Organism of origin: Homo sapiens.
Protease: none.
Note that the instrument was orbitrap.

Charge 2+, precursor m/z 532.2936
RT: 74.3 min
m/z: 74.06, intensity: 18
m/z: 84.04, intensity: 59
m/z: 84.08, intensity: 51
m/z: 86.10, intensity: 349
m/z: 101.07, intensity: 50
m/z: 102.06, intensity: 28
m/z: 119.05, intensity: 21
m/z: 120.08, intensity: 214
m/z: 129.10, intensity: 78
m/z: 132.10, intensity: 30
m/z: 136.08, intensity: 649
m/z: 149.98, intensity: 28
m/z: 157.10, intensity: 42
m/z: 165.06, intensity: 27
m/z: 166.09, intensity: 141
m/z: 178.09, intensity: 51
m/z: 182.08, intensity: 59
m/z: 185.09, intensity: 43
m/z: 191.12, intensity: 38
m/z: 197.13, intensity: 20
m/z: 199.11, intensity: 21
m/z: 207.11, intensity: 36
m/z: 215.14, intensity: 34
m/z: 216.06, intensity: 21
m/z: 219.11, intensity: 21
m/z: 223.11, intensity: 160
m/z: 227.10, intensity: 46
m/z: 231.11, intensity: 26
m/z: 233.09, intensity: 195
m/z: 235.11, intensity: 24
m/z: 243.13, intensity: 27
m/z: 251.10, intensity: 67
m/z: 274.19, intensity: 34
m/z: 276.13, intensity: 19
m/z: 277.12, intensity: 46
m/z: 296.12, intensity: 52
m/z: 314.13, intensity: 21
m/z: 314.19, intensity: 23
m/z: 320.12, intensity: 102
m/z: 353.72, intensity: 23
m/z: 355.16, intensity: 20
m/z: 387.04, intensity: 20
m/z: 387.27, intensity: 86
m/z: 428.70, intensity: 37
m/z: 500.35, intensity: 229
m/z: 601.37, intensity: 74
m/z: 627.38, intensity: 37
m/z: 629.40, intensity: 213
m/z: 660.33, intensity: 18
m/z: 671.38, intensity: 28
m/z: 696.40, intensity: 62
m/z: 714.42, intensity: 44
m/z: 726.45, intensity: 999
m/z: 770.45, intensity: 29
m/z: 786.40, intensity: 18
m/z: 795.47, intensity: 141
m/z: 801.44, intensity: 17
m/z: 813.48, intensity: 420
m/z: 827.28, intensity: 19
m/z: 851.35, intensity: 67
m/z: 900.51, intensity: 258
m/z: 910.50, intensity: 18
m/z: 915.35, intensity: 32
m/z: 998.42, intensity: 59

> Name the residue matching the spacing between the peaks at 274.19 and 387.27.
The residue mass of leucine or isoleucine (L/I) is 113.08, which matches the gap of 113.08.

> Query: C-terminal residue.
The residue is valine (V).

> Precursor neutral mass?
Neutral mass = 2 × (m/z − 1.00728) = 1062.573 Da.

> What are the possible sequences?
YSSPEILRV
Assignment confidence: 0.99
Other contenders: none

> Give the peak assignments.
274.19 -> y(2), 387.27 -> y(3), 500.35 -> y(4), 629.40 -> y(5), 726.45 -> y(6), 813.48 -> y(7), 900.51 -> y(8), 251.10 -> b(2), 795.47 -> y(7)-H2O, 233.09 -> b(2)-H2O, 320.12 -> b(3)-H2O, 223.11 -> a(2), 157.10 -> int SP-CO, 185.09 -> int SP, 199.11 -> int PE-CO, 215.14 -> int EI-CO, 227.10 -> int PE, 243.13 -> int EI, 296.12 -> int SPE-H2O, 314.13 -> int SPE, 84.04 -> immonium E-H2O, 86.10 -> immonium L/I, 102.06 -> immonium E, 136.08 -> immonium Y

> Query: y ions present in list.
y2, y3, y4, y5, y6, y7 and y8.

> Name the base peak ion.
You are looking at y(6) at m/z 726.45, which corresponds to the last 6 residues (PEILRV), charge 1+.